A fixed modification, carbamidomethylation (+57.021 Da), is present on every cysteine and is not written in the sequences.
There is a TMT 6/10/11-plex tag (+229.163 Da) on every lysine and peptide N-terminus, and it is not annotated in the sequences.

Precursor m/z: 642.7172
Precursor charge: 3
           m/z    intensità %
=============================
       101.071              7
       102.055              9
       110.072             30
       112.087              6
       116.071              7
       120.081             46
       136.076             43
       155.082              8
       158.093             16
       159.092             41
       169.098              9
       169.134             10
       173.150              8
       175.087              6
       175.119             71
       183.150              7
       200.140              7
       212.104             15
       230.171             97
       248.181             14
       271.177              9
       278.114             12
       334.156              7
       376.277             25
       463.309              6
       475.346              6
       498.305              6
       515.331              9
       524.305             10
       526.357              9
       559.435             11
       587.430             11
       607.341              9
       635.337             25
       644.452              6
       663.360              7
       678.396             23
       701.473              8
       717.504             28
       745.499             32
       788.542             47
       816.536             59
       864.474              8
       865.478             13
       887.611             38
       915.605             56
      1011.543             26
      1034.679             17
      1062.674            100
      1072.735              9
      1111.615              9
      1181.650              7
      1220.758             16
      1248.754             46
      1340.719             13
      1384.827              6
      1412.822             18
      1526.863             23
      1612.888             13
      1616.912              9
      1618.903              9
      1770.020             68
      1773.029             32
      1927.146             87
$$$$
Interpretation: KGTAVFWYNLLR
Chance of being right: 0.99
Mods: only the fixed ones; Calculated monoisotopic mass: 1925.1293 Da; Intensity explained: 62%; Taxon: Homo sapiens; Residues the ladder does not order: N9-L11
Fragment annotation: y1 175.119 | y4 515.331 | y5 678.396 | y6 864.474 | y7 1011.543 | y9 1181.650 | b1 587.430 | b2 644.452 | b3 745.499 | b4 816.536 | b5 915.605 | b6 1062.674 | b7 1248.754 | y1-17 158.093 | y2-17 271.177 | y4-17 498.305 | a1 559.435 | a3 717.504 | a4 788.542 | a5 887.611 | a6 1034.679 | a7 1220.758 | int. YN 278.114 | int. FW 334.156 | imm. R-17 112.087 | imm. F 120.081 | imm. Y 136.076 | imm. W 159.092 | tag ion 230.171

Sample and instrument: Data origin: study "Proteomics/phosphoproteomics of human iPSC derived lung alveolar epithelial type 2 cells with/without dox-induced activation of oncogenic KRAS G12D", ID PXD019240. organism=Homo sapiens. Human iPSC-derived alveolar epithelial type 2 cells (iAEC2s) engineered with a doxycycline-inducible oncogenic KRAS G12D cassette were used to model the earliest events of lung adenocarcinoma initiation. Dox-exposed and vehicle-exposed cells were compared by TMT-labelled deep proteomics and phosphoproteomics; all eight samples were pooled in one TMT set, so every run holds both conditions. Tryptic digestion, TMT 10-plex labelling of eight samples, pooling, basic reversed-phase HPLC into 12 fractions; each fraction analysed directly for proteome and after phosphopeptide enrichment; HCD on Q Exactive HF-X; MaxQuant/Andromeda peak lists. Conditions of this sample: strain: iPSC line with NKX2-1 GFP and SFTPC tdTomato reporters; material: iPSC-derived alveolar epithelial type 2 cells; genotype: doxycycline-inducible KRAS G12D in AAVS1; extract: whole proteome; tmt mix: doxycycline vs vehicle. Digestion: trypsin. Mass spectrometer: Q Exactive HF-X. Fragment peaks have been charge-reduced to 1+ wherever their charge could be determined.